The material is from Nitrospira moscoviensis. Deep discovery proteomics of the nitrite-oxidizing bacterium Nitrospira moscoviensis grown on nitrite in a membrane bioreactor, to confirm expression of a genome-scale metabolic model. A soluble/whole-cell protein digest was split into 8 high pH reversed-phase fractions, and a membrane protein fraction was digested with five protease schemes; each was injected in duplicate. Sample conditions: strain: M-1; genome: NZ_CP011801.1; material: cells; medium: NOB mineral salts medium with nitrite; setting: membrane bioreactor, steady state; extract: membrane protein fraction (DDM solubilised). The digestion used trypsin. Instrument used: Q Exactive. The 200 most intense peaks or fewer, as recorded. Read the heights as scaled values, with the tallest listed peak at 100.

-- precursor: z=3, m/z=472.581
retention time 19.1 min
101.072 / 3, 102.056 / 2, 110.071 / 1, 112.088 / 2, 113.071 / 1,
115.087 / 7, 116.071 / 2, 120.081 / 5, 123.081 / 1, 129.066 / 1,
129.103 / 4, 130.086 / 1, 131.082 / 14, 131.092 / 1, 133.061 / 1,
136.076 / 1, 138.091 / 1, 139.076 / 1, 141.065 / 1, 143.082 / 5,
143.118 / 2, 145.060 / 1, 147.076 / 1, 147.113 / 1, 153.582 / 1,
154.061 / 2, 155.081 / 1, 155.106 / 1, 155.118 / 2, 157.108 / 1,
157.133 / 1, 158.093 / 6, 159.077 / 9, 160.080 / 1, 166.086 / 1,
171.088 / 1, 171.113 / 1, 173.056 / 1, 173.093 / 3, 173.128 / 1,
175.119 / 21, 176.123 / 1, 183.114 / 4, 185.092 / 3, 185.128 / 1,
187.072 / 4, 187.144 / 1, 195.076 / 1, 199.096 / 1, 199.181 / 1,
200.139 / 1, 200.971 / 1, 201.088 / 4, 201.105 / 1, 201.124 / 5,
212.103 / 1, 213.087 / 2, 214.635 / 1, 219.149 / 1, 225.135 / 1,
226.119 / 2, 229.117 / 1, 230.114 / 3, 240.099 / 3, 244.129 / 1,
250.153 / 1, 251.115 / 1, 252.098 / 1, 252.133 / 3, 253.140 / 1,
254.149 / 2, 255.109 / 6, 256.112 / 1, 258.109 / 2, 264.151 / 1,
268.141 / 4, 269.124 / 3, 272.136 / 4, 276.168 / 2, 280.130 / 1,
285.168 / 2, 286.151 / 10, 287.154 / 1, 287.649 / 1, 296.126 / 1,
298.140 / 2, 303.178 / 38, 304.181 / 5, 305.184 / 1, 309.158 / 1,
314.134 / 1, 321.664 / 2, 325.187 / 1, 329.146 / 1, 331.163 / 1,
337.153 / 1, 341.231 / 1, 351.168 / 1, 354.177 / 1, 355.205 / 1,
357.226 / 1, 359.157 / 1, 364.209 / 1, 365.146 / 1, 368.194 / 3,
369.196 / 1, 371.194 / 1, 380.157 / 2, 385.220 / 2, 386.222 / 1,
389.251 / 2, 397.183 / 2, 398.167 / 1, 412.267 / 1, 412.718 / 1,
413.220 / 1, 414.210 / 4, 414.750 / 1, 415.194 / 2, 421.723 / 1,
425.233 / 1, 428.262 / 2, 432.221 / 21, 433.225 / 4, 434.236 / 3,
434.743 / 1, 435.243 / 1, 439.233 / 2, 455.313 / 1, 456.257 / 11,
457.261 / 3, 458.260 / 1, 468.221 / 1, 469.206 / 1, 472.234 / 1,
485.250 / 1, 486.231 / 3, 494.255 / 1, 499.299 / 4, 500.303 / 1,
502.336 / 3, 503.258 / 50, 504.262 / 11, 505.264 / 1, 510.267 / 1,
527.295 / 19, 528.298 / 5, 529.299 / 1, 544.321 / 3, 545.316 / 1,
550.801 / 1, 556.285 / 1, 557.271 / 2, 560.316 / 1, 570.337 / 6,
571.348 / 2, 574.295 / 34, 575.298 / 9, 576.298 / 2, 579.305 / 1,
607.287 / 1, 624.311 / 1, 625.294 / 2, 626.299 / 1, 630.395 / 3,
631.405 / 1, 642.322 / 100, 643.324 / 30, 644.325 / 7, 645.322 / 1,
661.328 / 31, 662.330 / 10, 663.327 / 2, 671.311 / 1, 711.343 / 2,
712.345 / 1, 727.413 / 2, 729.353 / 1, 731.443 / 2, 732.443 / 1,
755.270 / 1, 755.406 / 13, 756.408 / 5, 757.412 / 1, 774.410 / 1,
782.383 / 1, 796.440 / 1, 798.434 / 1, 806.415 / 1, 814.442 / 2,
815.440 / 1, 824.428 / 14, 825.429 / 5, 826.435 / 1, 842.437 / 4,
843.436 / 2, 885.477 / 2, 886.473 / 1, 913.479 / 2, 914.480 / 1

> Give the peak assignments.
imm(Q) at 101.072; imm(E) at 102.056; imm(R-17) at 112.088; int(AA-28) at 115.087; int(SA-28) at 131.082; int(SA-18) at 141.065; int(AA) at 143.082; y1-18 at 157.108; int(LA-28) at 157.133; y1-17 at 158.093; int(SA) at 159.077; int(SA) iso1 at 160.080; int(AE-28) at 173.093; int(LS-28) at 173.128; y1 at 175.119; y1 iso1 at 176.123; int(LS-18) at 183.114; int(LA) at 185.128; int(AD) at 187.072; int(AE) at 201.088; int(LS) at 201.124; int(SAA-18) at 212.103; int(DL) at 229.117; int(SAA) at 230.114; int(EQ-18) at 240.099; y4^2 at 252.133; b2-17 at 255.109; b2-17 iso1 at 256.112; int(EQ) at 258.109; b5^2 at 264.151; b2 at 272.136; y2-18 at 285.168; y2-17 at 286.151; y2-17 iso1 at 287.154; y5^2 at 287.649; y2 at 303.178; y2 iso1 at 304.181; y2 iso2 at 305.184; b6^2 at 321.664; int(AEQ) at 329.146; int(RLA) at 341.231; a3 at 357.226; int(SAAE) at 359.157; b3-17 at 368.194; b3-17 iso1 at 369.196; int(LAAD) at 371.194; b3 at 385.220; b3 iso1 at 386.222; int(RLAA) at 412.267; b8-18^2 at 412.718; b8-18^2 iso1 at 413.220; y3-18 at 414.210; y3-17 at 415.194; b8^2 at 421.723; a4 at 428.262; y3 at 432.221; y3 iso1 at 433.225; y12^3 at 434.236; b4-17 at 439.233; b4 at 456.257; b4 iso1 at 457.261; b4 iso2 at 458.260; y4-18 at 485.250; y4-17 at 486.231; a5 at 499.299; a5 iso1 at 500.303; y4 at 503.258; y4 iso1 at 504.262; y4 iso2 at 505.264; b5-17 at 510.267; b5 at 527.295; b5 iso1 at 528.298; b5 iso2 at 529.299; y5-18 at 556.285; y5 at 574.295; y5 iso1 at 575.298; y5 iso2 at 576.298; b6-18 at 624.311; b6-17 at 625.294; b6-17 iso1 at 626.299; b6 at 642.322; b6 iso1 at 643.324; b6 iso2 at 644.325; y6 at 661.328; y6 iso1 at 662.330; y6 iso2 at 663.327; a7 at 727.413; b7 at 755.406; b7 iso1 at 756.408; b7 iso2 at 757.412; y7 at 774.410; a8 at 814.442; a8 iso1 at 815.440; b8-18 at 824.428; b8-18 iso1 at 825.429; b8-18 iso2 at 826.435; b8 at 842.437; b8 iso1 at 843.436; a9 at 885.477; a9 iso1 at 886.473; b9 at 913.479; b9 iso1 at 914.480

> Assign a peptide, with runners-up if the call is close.
DRLAADLSAAEQR
Estimated confidence: firm, 99%
Other possibilities: none